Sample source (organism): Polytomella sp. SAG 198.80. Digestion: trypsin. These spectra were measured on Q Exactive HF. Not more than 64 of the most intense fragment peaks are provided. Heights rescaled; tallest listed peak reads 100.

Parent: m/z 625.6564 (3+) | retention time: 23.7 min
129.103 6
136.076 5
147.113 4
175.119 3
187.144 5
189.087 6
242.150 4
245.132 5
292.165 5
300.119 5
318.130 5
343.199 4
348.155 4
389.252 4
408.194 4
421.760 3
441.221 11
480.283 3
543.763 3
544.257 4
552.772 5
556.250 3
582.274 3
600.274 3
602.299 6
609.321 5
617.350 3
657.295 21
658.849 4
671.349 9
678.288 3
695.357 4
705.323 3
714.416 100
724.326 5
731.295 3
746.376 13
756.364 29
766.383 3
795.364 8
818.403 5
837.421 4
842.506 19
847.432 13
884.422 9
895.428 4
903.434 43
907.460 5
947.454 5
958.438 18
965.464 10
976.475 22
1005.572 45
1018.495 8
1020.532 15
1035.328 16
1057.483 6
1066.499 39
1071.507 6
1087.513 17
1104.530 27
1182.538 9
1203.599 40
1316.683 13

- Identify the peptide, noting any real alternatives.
  SETLQIVQETHEAYVK
ID confidence: confident

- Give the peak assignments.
  y10 = 1203.599; y9 = 1104.530; y8 = 976.475; y9-17 = 1087.513; y6 = 746.376; y11 = 1316.683; y7 = 847.432; y1-18 = 129.103; y10^2 = 602.299; a2 = 189.087; b3-18 = 300.119; y5 = 609.321; immonium Y = 136.076; b3 = 318.130; y9^2 = 552.772; y9-17^2 = 544.257; internal TLQ = 343.199; y11^2 = 658.849; y1 = 147.113; y9-18^2 = 543.763; y4 = 480.283

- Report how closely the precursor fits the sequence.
  We calculate m/z 625.6547, so the error is +2.8 ppm.